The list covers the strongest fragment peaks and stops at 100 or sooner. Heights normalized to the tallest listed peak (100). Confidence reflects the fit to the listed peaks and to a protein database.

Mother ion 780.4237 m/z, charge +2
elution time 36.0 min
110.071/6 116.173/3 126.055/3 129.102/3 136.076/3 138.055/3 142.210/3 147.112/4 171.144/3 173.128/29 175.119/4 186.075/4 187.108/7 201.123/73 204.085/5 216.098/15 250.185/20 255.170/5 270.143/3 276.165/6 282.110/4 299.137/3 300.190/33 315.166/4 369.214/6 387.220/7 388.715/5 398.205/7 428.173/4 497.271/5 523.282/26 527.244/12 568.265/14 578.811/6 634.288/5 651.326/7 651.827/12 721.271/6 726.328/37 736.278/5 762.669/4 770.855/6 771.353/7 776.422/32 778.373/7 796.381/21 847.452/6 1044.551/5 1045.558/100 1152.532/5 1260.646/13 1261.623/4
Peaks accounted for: y10 (1045.56) | b2 (201.12) | b3 (300.19) | y7 (776.42) | a2 (173.13) | y10²⁺ (523.28) | y2 (250.19) | internal SQ (216.10) | y12 (1260.65) | internal PNSEV (527.24) | b4 (387.22) | internal VS (187.11) | b4-H2O (369.21) | y8 (847.45) | b5-H2O (497.27) | y7²⁺ (388.72) | internal VSQ (315.17) | internal PNSE (428.17) | internal PTA (270.14)
Sequence: SLVSQPTAPNSEVPK[+6.0201] [99%]
Molecular formula: C61[13C]6H112N18O24
Calculated monoisotopic mass: 1558.8298 Da
Bonds covered: 7 of 14
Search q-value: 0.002
Source protein: FERM, ARHGEF and pleckstrin domain-containing protein 1 (Farp1, F8VPU2)
Protein's organism: Mus musculus

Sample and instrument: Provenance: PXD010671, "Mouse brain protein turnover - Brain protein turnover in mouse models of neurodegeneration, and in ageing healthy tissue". The sample derives from Mus musculus. Sample details: medium: heavy lysine (13C6-lysine) diet. The protease used was trypsin. The instrument was Q Exactive, and the fragmentation method was HCD.